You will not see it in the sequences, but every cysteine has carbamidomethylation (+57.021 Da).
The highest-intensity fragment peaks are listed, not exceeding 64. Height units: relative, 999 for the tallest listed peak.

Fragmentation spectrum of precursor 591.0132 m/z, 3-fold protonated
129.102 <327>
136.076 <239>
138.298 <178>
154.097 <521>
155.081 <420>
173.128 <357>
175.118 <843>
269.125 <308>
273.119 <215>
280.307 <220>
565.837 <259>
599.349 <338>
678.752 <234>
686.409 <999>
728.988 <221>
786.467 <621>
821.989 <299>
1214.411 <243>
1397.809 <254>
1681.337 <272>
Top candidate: QASILQYLRVPLVDR
P(correct): 90%
Competing matches: none close
Mods: none
Calculated mass: 1770.0152 Da
Share of listed intensity explained: 56%
From protein: Coagulation factor IX (F9, P16296)
Position in protein: 366-380
Observed mass: 1770.018 Da
Fragment ions: 175.118 (y1 +R), 599.349 (y5), 565.837 (y9²⁺), 686.409 (y11²⁺ +LQ), 786.467 (y13²⁺ +SI), 821.989 (y14²⁺ +A), 273.119 (y2-NH3), 269.125 (b3-H2O), 136.076 (immonium Y)

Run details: Organism of origin: Rattus rattus. Bone decalcified in 10% formic acid; the insoluble pellet was extracted with guanidine hydrochloride, buffer-exchanged, reduced, alkylated, trypsin-digested and C18-desalted; nanoLC-MS/MS on a Q Exactive Plus with a top-10 DDA method. Sample conditions: material: limb bone; extract: acid-insoluble guanidine hydrochloride extract. Proteolysis was carried out with trypsin.